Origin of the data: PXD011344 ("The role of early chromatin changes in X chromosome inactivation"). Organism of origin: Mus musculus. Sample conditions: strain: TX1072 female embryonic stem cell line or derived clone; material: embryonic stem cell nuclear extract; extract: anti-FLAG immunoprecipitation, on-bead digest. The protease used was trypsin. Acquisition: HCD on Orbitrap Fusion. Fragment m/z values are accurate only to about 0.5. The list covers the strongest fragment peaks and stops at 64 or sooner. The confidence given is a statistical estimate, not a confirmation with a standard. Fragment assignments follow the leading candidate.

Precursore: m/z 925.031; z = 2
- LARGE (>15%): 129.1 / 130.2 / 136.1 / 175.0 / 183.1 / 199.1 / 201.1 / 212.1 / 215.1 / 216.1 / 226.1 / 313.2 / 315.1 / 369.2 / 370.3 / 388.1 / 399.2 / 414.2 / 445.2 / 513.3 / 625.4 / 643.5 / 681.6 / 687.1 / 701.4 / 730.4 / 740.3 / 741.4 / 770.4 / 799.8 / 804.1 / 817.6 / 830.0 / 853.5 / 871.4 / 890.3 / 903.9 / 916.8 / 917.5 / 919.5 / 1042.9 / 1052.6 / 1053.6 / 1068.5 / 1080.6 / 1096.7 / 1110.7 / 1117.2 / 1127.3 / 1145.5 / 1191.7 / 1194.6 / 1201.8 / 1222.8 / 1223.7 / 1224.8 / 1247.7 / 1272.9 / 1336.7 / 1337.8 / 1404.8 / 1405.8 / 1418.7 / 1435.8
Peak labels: 175.0 y(1), 369.2 y(3), 1052.6 y(9), 1222.8 y(11), 1336.7 y(12), 1435.8 y(13), 817.6 y(15)++, 315.1 b(3), 414.2 b(4), 513.3 b(5), 399.2 b(8)++, 199.1 b(2)-NH3, 625.4 b(12)-H2O++, 1053.6 y(9) M+1, 1223.7 y(11) M+1, 1337.8 y(12) M+1
Candidates, best first:
- KSVVVNGIDLLENVPPR (prob. 99%)
Molecular formula: C82H141N23O25
Matched intensity: 27%
Cleavages seen: 8 of 16
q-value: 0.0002
Protein: Coronin-2B (Coro2b, Q8BH44)
Organism: Mus musculus
Neutral mass: 1848.047 Da
Residues whose order the peaks leave open: K1-S2, G7-I8, D9-V14